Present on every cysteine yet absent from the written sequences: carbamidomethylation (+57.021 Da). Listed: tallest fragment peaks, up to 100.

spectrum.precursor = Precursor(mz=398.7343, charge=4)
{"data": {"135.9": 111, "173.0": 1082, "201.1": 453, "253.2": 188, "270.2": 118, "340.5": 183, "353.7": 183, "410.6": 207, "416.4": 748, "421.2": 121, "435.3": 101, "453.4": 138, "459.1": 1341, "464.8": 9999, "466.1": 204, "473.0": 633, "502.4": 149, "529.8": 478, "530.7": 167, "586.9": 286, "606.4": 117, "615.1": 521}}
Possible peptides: {"SLYGLNLSLRKEKA": "near certain, 99%"}
Mods: none
Calculated monoisotopic mass: 1590.9093 Da
Mass error: -0.8 ppm
Intensity explained: 77%
Cleavages seen: 3 of 13
Protein match: Fatty acid synthase subunit beta (fas1, Q9UUG0)
Neutral mass: 1590.908 Da
Assigned peaks: 473.0 [y8++], 529.8 [y9++], 464.8 [y12+++], 173.0 [a2], 459.1 [b12+++ or y12-NH3+++]

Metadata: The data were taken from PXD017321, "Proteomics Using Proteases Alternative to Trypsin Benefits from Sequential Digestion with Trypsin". The sample under study is from Schizosaccharomyces pombe OY26. The sample: strain: oy26; material: whole cell lysate; extract: in-gel digest with AspN. Proteolysis was carried out with Asp-N. The peptide ions were fragmented by CID; the mass spectrometer was LTQ Orbitrap Elite. Fragment masses are of low resolution, good to about 0.5 m/z.